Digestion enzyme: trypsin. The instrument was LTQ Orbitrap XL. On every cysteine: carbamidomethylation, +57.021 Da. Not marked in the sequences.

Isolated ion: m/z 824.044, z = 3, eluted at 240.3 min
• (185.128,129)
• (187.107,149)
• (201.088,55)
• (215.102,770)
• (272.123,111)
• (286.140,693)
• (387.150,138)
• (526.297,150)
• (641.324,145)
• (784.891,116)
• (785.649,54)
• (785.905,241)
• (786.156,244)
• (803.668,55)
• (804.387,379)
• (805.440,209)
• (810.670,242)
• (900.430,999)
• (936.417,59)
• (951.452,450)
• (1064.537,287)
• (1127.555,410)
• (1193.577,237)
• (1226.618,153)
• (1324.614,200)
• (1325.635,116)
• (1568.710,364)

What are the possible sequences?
{"VDAAELATMDEMELFYDHLEK": 0.99}

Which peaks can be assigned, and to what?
{"int LA": 185.128, "a2": 187.107, "int AE": 201.088, "b2": 215.102, "int AAE": 272.123, "b3": 286.140, "int DAAE": 387.150, "y4": 526.297, "y5": 641.324, "y6": 804.387, "y15^2": 936.417, "y7": 951.452, "y8": 1064.537, "y9": 1193.577, "y10": 1324.614, "y12": 1568.710}

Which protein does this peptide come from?
tRNA (cytidine/uridine-2'-O-)-methyltransferase TrmJ (trmJ, Q88PL1), residues 174 to 194.

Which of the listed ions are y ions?
y4, y5, y6, y7, y8, y9, y10, y12 and y15.

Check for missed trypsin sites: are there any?
No missed cleavages.